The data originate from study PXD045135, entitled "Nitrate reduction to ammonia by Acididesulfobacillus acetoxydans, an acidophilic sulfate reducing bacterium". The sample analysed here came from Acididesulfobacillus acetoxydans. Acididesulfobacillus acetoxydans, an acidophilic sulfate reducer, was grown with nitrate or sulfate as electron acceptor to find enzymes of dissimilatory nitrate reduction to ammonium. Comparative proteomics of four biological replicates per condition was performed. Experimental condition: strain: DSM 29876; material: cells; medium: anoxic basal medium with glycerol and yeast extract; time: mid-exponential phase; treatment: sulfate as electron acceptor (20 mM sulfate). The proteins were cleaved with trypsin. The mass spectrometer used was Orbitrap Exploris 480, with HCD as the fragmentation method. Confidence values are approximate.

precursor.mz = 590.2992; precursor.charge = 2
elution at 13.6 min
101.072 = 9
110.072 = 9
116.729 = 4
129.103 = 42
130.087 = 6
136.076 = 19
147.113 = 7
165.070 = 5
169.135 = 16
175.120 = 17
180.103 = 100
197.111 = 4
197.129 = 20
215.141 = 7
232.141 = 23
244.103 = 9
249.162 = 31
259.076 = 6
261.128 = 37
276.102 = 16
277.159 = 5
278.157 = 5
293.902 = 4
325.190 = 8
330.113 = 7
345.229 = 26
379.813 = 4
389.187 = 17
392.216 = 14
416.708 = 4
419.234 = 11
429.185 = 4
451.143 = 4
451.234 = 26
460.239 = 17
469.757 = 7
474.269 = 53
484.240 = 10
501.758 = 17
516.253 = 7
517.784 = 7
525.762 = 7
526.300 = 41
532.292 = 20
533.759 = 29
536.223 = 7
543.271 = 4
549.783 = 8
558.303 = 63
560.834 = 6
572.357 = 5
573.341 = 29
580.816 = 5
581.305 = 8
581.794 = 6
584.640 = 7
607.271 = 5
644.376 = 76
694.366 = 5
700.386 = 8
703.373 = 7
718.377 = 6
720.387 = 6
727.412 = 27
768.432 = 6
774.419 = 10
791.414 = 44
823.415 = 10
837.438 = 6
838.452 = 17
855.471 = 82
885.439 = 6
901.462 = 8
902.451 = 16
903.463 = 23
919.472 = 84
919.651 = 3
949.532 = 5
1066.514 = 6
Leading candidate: LM[+15.9949]QM[+15.9949]AVELGR - 0.99
Theoretical neutral mass: 1178.5788 Da | Mass error: +4.3 ppm | Intensity explained: 55% | Bond coverage: 9 of 9 | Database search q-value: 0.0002 | Stretches of unproven order: none
Fragment ions: 101.07 (Q immonium); 175.12 (y1); 197.13 (b2-64); 232.14 (y2); 261.13 (b2); 325.19 (b3-64); 345.23 (y3); 389.19 (b3); 451.23 (y8-18^2); 460.24 (y8^2); 474.27 (y4); 501.76 (y9-64^2); 533.76 (y9^2); 536.22 (b4); 558.30 (precursor-64^2); 573.34 (y5); 644.38 (y6); 727.41 (y7-64); 791.41 (y7); 855.47 (y8-64); 901.46 (y8-18); 902.45 (y8-17); 919.47 (y8); 1066.51 (y9)